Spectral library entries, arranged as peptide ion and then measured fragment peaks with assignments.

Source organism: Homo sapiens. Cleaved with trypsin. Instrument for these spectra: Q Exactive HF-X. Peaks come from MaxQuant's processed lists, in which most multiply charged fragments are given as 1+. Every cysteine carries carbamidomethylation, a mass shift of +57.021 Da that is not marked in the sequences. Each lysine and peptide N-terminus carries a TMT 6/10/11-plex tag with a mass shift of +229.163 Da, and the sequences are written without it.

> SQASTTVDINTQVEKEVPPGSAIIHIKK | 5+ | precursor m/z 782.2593
102.055 / 2 imm. E, 110.072 / 3 imm. H, 120.081 / 2, 173.150 / 2, 175.119 / 8
201.124 / 4 int TV, 216.099 / 3 int NT, 230.171 / 29 intact tag, 248.182 / 2, 272.173 / 3
313.152 / 2 int PGSA, 317.203 / 3 b1, 330.271 / 2, 376.277 / 4 y1, 410.204 / 2 int PPGSA
432.221 / 6, 445.263 / 2 b2, 471.316 / 3, 487.308 / 4 int EK, 516.300 / 5 b3
523.289 / 2 int PPGSAI, 586.378 / 2 int VEK, 603.332 / 6 b4, 616.352 / 5 int EKE, 686.369 / 4 b5-H2O
704.380 / 5 b5, 715.421 / 6 int VEKE, 733.536 / 5 y2, 769.406 / 6, 787.417 / 7 b6-H2O
805.428 / 6 b6, 846.621 / 5 y3, 886.484 / 4 b7-H2O, 904.496 / 3 b7, 983.680 / 13 y4
1019.525 / 15 b8, 1096.764 / 8 y5, 1132.610 / 4 b9, 1209.849 / 3 y6, 1347.700 / 3 b11
1358.809 / 3, 1424.940 / 5 y9, 1462.923 / 3, 1521.993 / 27 y10, 1573.826 / 3
1585.939 / 4, 1601.037 / 2 y11-H2O, 1619.046 / 60 y11, 1732.011 / 3 y26++, 1914.118 / 5
1994.114 / 2, 2125.247 / 2, 2157.749 / 3, 2173.167 / 3, 2189.194 / 20
2289.241 / 3 b17, 2328.314 / 9, 2333.458 / 2 y15, 2345.333 / 100, 2612.466 / 9
2661.637 / 3 y18, 2775.683 / 5 y19, 3003.787 / 2 y21, 3751.000 / 5
Probability correct: 99%

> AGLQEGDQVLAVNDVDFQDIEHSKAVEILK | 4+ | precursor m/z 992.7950
101.071 / 15 imm. Q, 110.072 / 18 imm. H, 120.081 / 9 imm. F, 133.061 / 8, 143.118 / 10 int GL-CO
171.113 / 10 int GL, 173.056 / 12 int GD, 175.119 / 14, 185.129 / 8 int LA, 186.088 / 16
230.078 / 13 int ND, 230.171 / 59 intact tag, 244.093 / 22 int DQ, 284.089 / 12 int EGD-H2O, 301.115 / 19 int GDQ
301.208 / 9 b1, 302.099 / 15 int EGD, 329.146 / 18 int VND, 358.230 / 9 b2, 376.277 / 44 y1
400.184 / 9 int GDQV, 412.147 / 8, 430.158 / 15 int QEGD, 471.314 / 40 b3, 489.361 / 21 y2
599.373 / 77 b4, 602.445 / 14 y3, 689.333 / 38, 728.416 / 60 b5, 731.489 / 15 y4
785.438 / 29 b6, 788.401 / 41, 830.558 / 8 y5, 847.470 / 20, 859.438 / 40
882.451 / 10 b7-H2O, 900.465 / 77 b7, 901.594 / 10 y6, 917.491 / 17, 973.482 / 21
1028.524 / 100 b8, 1044.519 / 56, 1099.598 / 12 a9, 1127.593 / 99 b9, 1143.589 / 8
1240.677 / 19 b10, 1311.714 / 13 b11, 1345.886 / 22 y8, 1482.945 / 32 y9, 1611.988 / 17 y10
1725.073 / 27 y11, 1734.927 / 8, 1821.960 / 13, 1840.100 / 20 y12, 1968.163 / 10 y13
2018.084 / 9, 2115.228 / 32 y14, 2230.257 / 26 y15, 2329.325 / 15 y16, 2444.350 / 10 y17
2558.394 / 21 y18, 2657.460 / 10 y19, 2728.497 / 11 y20, 2975.706 / 11
Probability correct: 99%